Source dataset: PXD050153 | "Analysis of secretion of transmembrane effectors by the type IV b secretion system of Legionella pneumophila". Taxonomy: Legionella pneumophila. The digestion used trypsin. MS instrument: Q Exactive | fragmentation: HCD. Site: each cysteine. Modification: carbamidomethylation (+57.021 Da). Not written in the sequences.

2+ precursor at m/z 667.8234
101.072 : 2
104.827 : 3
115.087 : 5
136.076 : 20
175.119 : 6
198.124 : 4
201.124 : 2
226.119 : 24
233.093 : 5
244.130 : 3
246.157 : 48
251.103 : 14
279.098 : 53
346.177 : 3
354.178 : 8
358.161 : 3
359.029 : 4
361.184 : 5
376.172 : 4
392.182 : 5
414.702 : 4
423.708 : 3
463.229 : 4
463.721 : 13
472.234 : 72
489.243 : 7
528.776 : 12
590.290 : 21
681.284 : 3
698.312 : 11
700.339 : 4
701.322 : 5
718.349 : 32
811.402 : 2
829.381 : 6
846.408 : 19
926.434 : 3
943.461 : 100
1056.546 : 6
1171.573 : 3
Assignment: YDLPQQTQDAR
How sure: 0.99
PTMs: none | Molecular formula: C56H87N17O21 | Calculated mass: 1333.6262 Da | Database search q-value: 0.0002 | Measured neutral mass: 1333.632 Da | Specificity: one end was not made by the enzyme | Order not shown by the fragments: none
Peak assignments: 101.072 imm(Q); 136.076 imm(Y); 175.119 y1; 198.124 PQ-CO internal; 226.119 PQ internal; 246.157 y2; 251.103 a2; 279.098 b2; 354.178 PQQ internal; 361.184 y3; 392.182 b3; 414.702 y7-H2O(2+); 423.708 y7(2+); 463.229 y8-H2O(2+); 463.721 y8-NH3(2+); 472.234 y8(2+); 528.776 y9(2+); 590.290 y5; 698.312 PQQTQD internal; 700.339 y6-H2O; 701.322 y6-NH3; 718.349 y6; 829.381 b7-NH3; 846.408 b7; 926.434 y8-NH3; 943.461 y8; 1056.546 y9; 1171.573 y10